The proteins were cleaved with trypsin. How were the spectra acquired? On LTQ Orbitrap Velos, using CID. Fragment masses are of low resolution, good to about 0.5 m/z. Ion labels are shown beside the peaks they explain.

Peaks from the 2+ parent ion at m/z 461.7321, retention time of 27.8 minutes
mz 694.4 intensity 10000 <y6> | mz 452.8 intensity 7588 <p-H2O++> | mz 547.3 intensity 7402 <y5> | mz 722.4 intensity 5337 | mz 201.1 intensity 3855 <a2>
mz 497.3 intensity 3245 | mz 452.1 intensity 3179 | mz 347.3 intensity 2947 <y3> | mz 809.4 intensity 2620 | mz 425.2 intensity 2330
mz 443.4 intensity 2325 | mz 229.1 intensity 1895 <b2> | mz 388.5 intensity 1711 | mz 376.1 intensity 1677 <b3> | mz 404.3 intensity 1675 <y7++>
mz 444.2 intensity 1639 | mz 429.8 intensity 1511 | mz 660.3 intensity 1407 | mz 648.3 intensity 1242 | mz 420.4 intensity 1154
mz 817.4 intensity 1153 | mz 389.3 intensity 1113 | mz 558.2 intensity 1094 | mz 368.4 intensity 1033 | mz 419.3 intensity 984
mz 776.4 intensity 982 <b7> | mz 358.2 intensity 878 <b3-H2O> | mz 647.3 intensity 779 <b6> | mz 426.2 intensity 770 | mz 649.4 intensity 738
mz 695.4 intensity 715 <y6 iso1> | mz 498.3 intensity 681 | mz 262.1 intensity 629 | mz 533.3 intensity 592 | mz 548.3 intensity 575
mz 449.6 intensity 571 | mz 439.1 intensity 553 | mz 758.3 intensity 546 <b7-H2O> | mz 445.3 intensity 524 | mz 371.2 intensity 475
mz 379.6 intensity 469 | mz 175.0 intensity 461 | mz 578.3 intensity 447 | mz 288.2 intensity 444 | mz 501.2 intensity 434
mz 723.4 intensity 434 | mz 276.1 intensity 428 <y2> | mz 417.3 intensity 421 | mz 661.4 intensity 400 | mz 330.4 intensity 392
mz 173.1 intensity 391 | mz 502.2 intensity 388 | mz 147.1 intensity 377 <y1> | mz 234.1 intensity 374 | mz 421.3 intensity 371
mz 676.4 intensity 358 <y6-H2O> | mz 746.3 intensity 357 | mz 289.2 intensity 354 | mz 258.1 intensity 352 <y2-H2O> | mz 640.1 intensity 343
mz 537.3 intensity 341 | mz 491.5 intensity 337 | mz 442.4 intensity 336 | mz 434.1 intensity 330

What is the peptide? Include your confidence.
DLM[+15.9949]SIAEK
Match probability: 0.99

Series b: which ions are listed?
b2, b3, b6 and b7.

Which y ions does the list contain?
y1, y2, y3, y5, y6 and y7.

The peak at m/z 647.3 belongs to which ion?
That's b6 at m/z 647.3, in other words the first 6 residues (DLMSIA), charge 1+.

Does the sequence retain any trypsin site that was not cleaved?
The peptide contains none.